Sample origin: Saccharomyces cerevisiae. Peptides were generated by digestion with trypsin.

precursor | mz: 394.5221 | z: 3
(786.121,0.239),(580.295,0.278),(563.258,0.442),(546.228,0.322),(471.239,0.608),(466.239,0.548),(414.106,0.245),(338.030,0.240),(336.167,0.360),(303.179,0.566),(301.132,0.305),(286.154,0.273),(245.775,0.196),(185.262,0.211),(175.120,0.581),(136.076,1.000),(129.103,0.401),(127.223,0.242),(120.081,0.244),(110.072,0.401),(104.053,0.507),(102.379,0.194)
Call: YHLGMNYQR
Conf.: almost certain
Mods: none
Elemental formula: C52H76N16O14S
Calculated mass: 1180.5448 Da
Precursor error: -0.2 ppm
Backbone bonds with an ion: 6 of 8
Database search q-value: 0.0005
Protein: 2-oxoglutarate dehydrogenase, mitochondrial (KGD1, P20967)
Residues: 344-352
Taxon: Saccharomyces cerevisiae
Observed mass: 1180.544 Da
Explained peaks:
y1	175.120
y2	303.179
y3	466.239
y4	580.295
b2	301.132
b4	471.239
y2-NH3	286.154
y4-NH3	563.258
immonium M	104.053
immonium H	110.072
immonium Y	136.076